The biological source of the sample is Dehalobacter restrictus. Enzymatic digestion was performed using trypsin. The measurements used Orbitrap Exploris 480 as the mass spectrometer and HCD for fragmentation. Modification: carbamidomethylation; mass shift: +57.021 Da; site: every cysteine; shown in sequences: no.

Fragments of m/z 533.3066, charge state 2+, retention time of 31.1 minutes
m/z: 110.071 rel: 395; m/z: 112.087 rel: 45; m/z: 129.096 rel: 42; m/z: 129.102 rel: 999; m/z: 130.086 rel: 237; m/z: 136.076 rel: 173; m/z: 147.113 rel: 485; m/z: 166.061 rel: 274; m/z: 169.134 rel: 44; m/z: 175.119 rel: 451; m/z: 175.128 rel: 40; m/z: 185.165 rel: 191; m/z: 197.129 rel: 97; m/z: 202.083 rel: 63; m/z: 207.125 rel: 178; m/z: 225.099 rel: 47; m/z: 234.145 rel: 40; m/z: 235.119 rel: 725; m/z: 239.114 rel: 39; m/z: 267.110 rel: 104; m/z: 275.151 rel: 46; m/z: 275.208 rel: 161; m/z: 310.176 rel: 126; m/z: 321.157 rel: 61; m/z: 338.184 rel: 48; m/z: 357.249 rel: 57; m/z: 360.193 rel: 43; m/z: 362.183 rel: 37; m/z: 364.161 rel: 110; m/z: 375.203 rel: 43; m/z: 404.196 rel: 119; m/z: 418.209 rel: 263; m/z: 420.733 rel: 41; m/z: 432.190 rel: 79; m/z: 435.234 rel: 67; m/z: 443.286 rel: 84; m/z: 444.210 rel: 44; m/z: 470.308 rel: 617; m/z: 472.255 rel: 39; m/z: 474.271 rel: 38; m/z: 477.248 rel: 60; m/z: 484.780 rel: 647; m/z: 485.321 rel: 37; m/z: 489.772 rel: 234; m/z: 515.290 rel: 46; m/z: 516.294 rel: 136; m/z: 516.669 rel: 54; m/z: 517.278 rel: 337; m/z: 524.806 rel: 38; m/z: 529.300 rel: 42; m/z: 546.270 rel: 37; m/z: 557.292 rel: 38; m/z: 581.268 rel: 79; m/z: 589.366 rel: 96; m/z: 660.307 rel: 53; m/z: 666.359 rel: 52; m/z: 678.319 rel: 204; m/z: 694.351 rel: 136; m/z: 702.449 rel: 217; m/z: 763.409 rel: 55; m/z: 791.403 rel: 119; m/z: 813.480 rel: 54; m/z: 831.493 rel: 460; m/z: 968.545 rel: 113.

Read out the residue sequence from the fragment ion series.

The precursor's neutral mass is 1064.599 Da, given m/z 533.3066 and charge 2+.

y series, C-terminal residue first, counted from water plus a proton (19.018):
y1 147.113: +128.095 = K
y2 275.208: +128.095 = K
y? 589.366: +314.158 = a gap that may be K + W (this step gives no order)
y? 702.449: +113.083 = L/I
y? 831.493: +129.044 = E
y? 968.545: +137.052 = H
The gap from the last y ion to the whole peptide (MH+) is 97.06, which corresponds to P

b series (read from the N-terminus; start 1.007, a proton):
b2 235.119: +234.112 = a gap that may be A + Y, or F + S, or H + P (this step gives no order)
b3 364.161: +129.042 = E
b4 477.248: +113.087 = L/I
b6 678.319: +201.071 = a gap that may be N + S (this step gives no order)
b7 791.403: +113.084 = L/I
Remainder from the last b ion to MH+ minus water: 256.19 = possibly K + K

Sequence with mass gaps: PHEL<gap 201.071>LKK. Any L could be I.

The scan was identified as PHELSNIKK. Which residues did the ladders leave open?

Gap 201.071 -> SN (201.075)
Its calculated mass is 1064.598 Da, and the precursor gives 1064.599.

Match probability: 0.99
Interpreted peaks:
| m/z | ion |
|---|---|
| 147.113 | y1 |
| 275.208 | y2 |
| 589.366 | y5 |
| 702.449 | y6 |
| 831.493 | y7 |
| 968.545 | y8 |
| 484.780 | y8++ |
| 235.119 | b2 |
| 364.161 | b3 |
| 477.248 | b4 |
| 678.319 | b6 |
| 791.403 | b7 |
| 129.102 | y1-H2O |
| 130.086 | y1-NH3 |
| 813.480 | y7-H2O |
| 546.270 | b5-H2O |
| 660.307 | b6-H2O |
| 207.125 | a2 |
| 763.409 | a7 |
| 202.083 | int(SN) |
| 239.114 | int(HE-CO) |
| 267.110 | int(HE) |
| 444.210 | int(ELSN) |
| 110.071 | immonium H |